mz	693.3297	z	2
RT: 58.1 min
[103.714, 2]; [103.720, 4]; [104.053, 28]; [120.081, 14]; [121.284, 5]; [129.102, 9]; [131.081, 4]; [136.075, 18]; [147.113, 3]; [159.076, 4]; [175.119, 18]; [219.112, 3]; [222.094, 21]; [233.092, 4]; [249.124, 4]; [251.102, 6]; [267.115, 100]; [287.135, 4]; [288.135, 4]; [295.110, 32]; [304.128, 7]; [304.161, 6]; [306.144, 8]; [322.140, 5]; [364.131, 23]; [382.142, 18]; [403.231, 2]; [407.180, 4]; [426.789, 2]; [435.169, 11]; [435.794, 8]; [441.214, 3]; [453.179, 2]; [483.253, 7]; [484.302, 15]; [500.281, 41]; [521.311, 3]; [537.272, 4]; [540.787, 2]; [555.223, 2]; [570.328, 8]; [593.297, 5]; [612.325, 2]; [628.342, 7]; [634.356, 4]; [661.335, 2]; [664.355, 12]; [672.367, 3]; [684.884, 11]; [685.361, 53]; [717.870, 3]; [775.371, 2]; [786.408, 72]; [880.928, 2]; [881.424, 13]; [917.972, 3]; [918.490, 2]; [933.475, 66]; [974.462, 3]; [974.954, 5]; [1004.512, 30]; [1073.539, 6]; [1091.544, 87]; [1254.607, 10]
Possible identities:
* MYSAFTGQPVER: 0.99
Formula: C61H92N16O19S
Calculated mass: 1384.6445 Da
Error: +0.2 ppm
Bond coverage: 11 of 11
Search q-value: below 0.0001
Precursor neutral mass: 1384.645 Da
Peak identities:
ion	m/z
a(2)+	267.115
y(10)+	1091.544
y(7)+	786.408
y(8)+	933.475
y(6)+	685.361
y(4)+	500.281
b(2)+	295.110
y(9)+	1004.512
M immonium	104.053
b(3)-H2O+	364.131
b(3)+	382.142
y(1)+	175.119
Y immonium	136.075
F immonium	120.081
b(4)-H2O+	435.169
y(11)+	1254.607
internal SAF	306.144
y(4)-NH3+	483.253
internal YSA-H2O	304.128
y(5)+	628.342
internal YS	251.102
y(2)+	304.161
y(10)-H2O+	1073.539
internal YSA	322.140
y(2)-NH3+	287.135
internal SA	159.076
internal YS-H2O	233.092
y(10)-H2O++	537.272
internal SAF-H2O	288.135
internal FT	249.124
internal SA-CO	131.081
internal AF	219.112
y(3)+	403.231
b(4)+	453.179

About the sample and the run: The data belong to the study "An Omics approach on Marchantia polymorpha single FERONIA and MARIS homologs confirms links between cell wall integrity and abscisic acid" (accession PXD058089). Organism of origin: Marchantia polymorpha. Recorded for this sample: run type: fraction series; material: thallus with rhizoids; pooled conditions: Tak-1, Tak-2, Mpfer-1, Mpmri-1; extract: strong cation exchange fractionation; fraction: SCX fraction 8. Peptides were generated by digestion with trypsin. Acquisition: HCD on Q Exactive Plus.